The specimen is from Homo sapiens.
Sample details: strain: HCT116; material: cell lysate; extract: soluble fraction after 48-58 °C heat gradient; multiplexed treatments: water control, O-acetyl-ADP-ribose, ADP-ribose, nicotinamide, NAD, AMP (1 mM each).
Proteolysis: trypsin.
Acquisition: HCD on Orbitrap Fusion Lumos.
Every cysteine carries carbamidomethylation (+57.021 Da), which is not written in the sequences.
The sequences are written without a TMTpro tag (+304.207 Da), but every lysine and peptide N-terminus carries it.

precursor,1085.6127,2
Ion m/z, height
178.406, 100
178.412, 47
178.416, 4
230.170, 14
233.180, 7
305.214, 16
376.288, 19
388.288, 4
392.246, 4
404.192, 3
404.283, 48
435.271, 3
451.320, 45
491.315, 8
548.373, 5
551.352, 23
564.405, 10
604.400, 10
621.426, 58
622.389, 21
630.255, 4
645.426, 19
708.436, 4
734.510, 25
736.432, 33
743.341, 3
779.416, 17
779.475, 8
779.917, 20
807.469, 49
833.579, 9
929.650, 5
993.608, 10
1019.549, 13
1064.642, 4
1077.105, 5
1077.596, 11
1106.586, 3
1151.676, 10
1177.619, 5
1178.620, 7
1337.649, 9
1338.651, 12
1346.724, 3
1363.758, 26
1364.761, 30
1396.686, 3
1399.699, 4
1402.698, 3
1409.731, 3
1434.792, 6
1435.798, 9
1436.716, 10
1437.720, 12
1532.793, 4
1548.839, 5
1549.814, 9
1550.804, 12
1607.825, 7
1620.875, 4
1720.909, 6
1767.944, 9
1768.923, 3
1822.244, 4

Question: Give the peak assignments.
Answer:
451.320: y1 +K
564.405: y2 +L
621.426: y3 +G
734.510: y4 +I
833.579: y5 +V
993.608: y6 +C
1064.642: y7 +A
1151.676: y8 +S
1363.758: y10 +PD
1434.792: y11 +A
1548.839: y12 +N
404.283: b1 +V
551.352: b2 +F
622.389: b3 +A
736.432: b4 +N
807.469: b5 +A
1019.549: b7 +PD
1106.586: b8 +S
1177.619: b9 +A
1337.649: b10 +C
1436.716: b11 +V
1549.814: b12 +I
604.400: y3-NH3
1346.724: y10-NH3
376.288: a1
708.436: a4
779.475: a5
1077.105: precursor-NH3^2
404.192: internal FANA
630.255: internal PDSACV
305.214: tag ion
1178.620: b9+i
1338.651: b10+i
1364.761: y10+i
1435.798: y11+i
1437.720: b11+i
1550.804: b12+i

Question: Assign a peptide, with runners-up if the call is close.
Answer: VFANAPDSACVIGLK
Match confidence: almost certain, 99%

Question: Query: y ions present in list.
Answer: y1, y2, y3, y4, y5, y6, y7, y8, y10, y11 and y12.

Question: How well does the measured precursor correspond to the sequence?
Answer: Compared with the calculated m/z (1085.6129), the error amounts to -0.2 ppm.